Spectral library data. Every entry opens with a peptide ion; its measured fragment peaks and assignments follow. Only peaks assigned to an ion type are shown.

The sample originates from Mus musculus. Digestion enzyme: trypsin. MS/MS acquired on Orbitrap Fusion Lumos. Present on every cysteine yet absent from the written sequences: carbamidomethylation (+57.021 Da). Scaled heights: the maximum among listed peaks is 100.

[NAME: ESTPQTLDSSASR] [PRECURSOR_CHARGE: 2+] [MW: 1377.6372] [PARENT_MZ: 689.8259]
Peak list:
mz=199.072 int=11 <b2-H2O+>
mz=300.120 int=12 <b3-H2O+>
mz=309.159 int=10 <internal-TPQ-H2O>
mz=327.167 int=13 <internal-TPQ>
mz=473.735 int=8 <y9-H2O++>
mz=507.255 int=24 <y5+>
mz=522.263 int=26 <y10-H2O++>
mz=522.758 int=30 <y10-NH3++>
mz=531.268 int=100 <y10++>
mz=572.790 int=26 <y11-H2O++>
mz=581.787 int=12 <y11++>
mz=622.283 int=38 <y6+>
mz=735.363 int=30 <y7+>
mz=836.415 int=72 <y8+>
mz=947.446 int=9 <y9-NH3+>
mz=964.471 int=17 <y9+>
mz=1061.526 int=59 <y10+>
Match probability: 0.99

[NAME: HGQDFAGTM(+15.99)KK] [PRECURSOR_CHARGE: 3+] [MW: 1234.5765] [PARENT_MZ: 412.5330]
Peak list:
mz=110.072 int=38 <H immonium>
mz=120.081 int=56 <F immonium>
mz=129.103 int=100 <y1-H2O+>
mz=130.087 int=18 <y1-NH3+>
mz=147.114 int=20 <y1+>
mz=195.088 int=6 <b2+>
mz=275.210 int=6 <y2+>
mz=438.176 int=61 <b4+>
mz=516.314 int=17 <y5-CH4SO+>
mz=580.321 int=19 <y5+>
mz=585.246 int=21 <b5+>
mz=651.357 int=8 <y6+>
Match probability: 0.99

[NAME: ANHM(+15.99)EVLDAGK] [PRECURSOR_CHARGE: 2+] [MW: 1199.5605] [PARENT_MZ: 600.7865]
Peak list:
mz=110.072 int=34 <H immonium>
mz=129.103 int=43 <y1-H2O+>
mz=130.086 int=10 <y1-NH3+>
mz=147.113 int=44 <y1+>
mz=186.124 int=11 <y2-H2O+>
mz=204.135 int=49 <y2+>
mz=275.173 int=100 <y3+>
mz=305.137 int=8 <b3-H2O+>
mz=323.148 int=39 <b3+>
mz=390.199 int=19 <y4+>
mz=470.185 int=7 <b4+>
mz=476.251 int=41 <y9-CH4SO++>
mz=503.284 int=10 <y5+>
mz=508.251 int=55 <y9++>
mz=565.272 int=11 <y10++>
mz=568.789 int=67 <precursor-CH4SO++>
mz=592.275 int=45 <precursor-NH3++>
mz=698.291 int=20 <b6+>
mz=731.396 int=21 <y7+>
mz=814.429 int=36 <y8-CH4SO+>
mz=878.435 int=20 <y8+>
mz=926.411 int=21 <b8+>
Match probability: 0.99